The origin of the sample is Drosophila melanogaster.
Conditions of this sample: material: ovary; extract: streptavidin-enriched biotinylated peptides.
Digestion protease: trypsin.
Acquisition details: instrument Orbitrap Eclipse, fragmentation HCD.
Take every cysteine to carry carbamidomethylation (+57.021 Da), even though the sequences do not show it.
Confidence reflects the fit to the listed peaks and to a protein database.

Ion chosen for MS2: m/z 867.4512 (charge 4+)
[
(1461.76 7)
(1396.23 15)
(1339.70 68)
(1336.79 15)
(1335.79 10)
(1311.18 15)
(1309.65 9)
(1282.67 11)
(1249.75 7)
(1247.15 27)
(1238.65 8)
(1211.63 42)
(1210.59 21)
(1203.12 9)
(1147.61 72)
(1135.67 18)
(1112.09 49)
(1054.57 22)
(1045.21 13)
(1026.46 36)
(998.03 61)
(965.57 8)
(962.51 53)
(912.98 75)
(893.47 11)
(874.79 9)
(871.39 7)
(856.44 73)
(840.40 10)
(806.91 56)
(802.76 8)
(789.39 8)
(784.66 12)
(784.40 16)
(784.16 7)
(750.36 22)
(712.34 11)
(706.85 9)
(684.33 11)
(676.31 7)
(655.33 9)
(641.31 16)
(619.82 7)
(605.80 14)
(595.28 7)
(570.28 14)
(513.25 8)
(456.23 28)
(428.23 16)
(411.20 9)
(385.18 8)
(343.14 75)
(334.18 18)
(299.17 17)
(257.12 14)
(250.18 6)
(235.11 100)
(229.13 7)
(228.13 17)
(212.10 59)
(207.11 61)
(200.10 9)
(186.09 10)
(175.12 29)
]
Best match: SFVPNMIGGAAQADLAVLVISARKGEFETGFDR [0.99]
Modified residues: none
Mass error: +1.2 ppm
Taxon: Drosophila melanogaster
Precursor neutral mass: 3465.776 Da
Fragment assignments:
[
(1461.76 7) = y28++
(1396.23 15) = y27++
(1339.70 68) = y26++
(1336.79 15) = ?
(1335.79 10) = ?
(1311.18 15) = y25++
(1309.65 9) = ?
(1282.67 11) = y24++
(1249.75 7) = ?
(1247.15 27) = y23++
(1238.65 8) = y23-NH3++
(1211.63 42) = y22++
(1210.59 21) = ?
(1203.12 9) = y22-NH3++
(1147.61 72) = y21++
(1135.67 18) = ?
(1112.09 49) = y20++
(1054.57 22) = y19++
(1045.21 13) = y30+++
(1026.46 36) = ?
(998.03 61) = y18++
(965.57 8) = ?
(962.51 53) = y17++
(912.98 75) = y16++
(893.47 11) = y26+++
(874.79 9) = ?
(871.39 7) = y7
(856.44 73) = y15++
(840.40 10) = ?
(806.91 56) = y14++
(802.76 8) = ?
(789.39 8) = b7
(784.66 12) = y30++++ 13C2
(784.40 16) = y30++++ 13C
(784.16 7) = y30++++
(750.36 22) = y13++
(712.34 11) = ?
(706.85 9) = y12++
(684.33 11) = ?
(676.31 7) = b6
(655.33 9) = ?
(641.31 16) = ?
(619.82 7) = ?
(605.80 14) = ?
(595.28 7) = y5
(570.28 14) = ?
(513.25 8) = int(PNMIG)
(456.23 28) = int(PNMI)
(428.23 16) = ?
(411.20 9) = ?
(385.18 8) = ?
(343.14 75) = int(PNM)
(334.18 18) = b3
(299.17 17) = int(IGGA)
(257.12 14) = int(GGAA)
(250.18 6) = ?
(235.11 100) = b2
(229.13 7) = ?
(228.13 17) = int(IGG)
(212.10 59) = int(PN)
(207.11 61) = a2
(200.10 9) = int(AQ)
(186.09 10) = int(GGA)
(175.12 29) = y1
]